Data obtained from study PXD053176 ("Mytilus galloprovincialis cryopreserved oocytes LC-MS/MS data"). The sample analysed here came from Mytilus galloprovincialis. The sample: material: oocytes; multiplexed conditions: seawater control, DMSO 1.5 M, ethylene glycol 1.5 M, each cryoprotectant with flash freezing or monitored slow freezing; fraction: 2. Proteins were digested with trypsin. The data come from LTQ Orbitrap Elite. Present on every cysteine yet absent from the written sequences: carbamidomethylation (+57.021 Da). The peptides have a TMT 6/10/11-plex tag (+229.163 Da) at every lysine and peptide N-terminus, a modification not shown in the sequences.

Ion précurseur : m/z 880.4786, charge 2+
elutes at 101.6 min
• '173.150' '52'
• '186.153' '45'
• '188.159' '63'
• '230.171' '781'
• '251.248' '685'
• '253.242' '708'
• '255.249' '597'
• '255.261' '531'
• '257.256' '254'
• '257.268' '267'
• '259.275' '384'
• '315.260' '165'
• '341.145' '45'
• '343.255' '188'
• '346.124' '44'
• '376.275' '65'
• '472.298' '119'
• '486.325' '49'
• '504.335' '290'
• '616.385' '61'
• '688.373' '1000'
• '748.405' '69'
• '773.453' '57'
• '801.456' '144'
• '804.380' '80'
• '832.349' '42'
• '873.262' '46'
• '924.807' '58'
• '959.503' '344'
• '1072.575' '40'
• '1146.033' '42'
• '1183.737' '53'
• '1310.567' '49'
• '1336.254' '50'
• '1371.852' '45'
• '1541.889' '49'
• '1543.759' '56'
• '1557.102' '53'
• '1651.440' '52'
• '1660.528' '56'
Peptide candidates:
- IETDIPNEDQK [0.99]
PTMs: only the fixed ones
Calculated monoisotopic mass: 1758.9405 Da
Error: +1.2 ppm
Explained intensity: 42%
Backbone bonds with an ion: 7 of 10
Measured neutral mass: 1758.943 Da
Fragment ions: 230.171 tag ion; 315.260 a1; 341.145 int(PNE); 343.255 b1; 346.124 int(ETD); 376.275 y1; 472.298 b2; 486.325 y2-H2O; 504.335 y2; 688.373 b4; 748.405 y4; 801.456 b5; 959.503 y6